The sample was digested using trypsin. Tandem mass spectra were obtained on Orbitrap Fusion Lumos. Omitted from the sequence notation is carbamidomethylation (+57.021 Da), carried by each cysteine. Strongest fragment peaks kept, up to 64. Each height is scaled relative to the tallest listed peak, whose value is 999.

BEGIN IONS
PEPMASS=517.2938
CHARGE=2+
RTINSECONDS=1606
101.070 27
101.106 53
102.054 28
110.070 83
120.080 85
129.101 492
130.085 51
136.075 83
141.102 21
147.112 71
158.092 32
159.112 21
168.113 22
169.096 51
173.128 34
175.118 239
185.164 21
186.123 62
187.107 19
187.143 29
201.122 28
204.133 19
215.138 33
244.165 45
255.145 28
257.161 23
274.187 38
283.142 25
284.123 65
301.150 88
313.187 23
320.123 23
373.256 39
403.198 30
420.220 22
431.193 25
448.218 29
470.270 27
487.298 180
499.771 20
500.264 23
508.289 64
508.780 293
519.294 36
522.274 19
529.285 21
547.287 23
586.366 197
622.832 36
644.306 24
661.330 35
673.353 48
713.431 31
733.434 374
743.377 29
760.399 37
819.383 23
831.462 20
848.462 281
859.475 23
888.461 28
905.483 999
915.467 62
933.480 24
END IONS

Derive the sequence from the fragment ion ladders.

The neutral mass is 1032.573 Da for the 2+ precursor at m/z 517.2938.

In the y series, reading runs from the C-terminus and begins at water plus a proton (19.018):
y1 175.118: +156.100 = R
y2 274.187: +99.069 = V
y3 373.256: +99.069 = V
y4 487.298: +114.042 = N
y5 586.366: +99.068 = V
y6 733.434: +147.068 = F
y7 848.462: +115.028 = a gap consistent with D
y8 905.483: +57.021 = G
Gap between the last y ion and the whole peptide (MH+): 128.10 = K

b ladder (N-terminus first), start = proton (1.007):
b2 186.123: +185.116 = maybe G + K; order not shown
b3 301.150: +115.027 = a gap consistent with D
b4 448.218: +147.068 = F
b5 547.287: +99.069 = V
b6 661.330: +114.043 = N
b7 760.399: +99.069 = V
What is left from the last b ion to MH+ less water: 255.17 = maybe R + V; order not shown

Combined: KG<gap 115.027>FVNVVR. These steps give only the mass of each gap.

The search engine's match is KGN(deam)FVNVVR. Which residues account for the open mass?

Gap 115.027 -> N(deam) (115.027)
The whole peptide comes to 1032.572 Da, against 1032.573 measured.

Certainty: 0.99
Fragment annotation:
101.106: a1
120.080: imm F
158.092: y1-NH3
168.113: b2-H2O
169.096: b2-NH3
175.118: y1
186.123: b2
257.161: y2-NH3
274.187: y2
283.142: b3-H2O
284.123: b3-NH3
301.150: b3
313.187: internal VNV
320.123: internal GN(deam)F
373.256: y3
420.220: a4
431.193: b4-NH3
448.218: b4
470.270: y4-NH3
487.298: y4
508.289: precursor-H2O 2+
508.780: precursor-NH3 2+
519.294: a5
547.287: b5
586.366: y5
644.306: b6-NH3
661.330: b6
733.434: y6
743.377: b7-NH3
760.399: b7
848.462: y7
888.461: y8-NH3
905.483: y8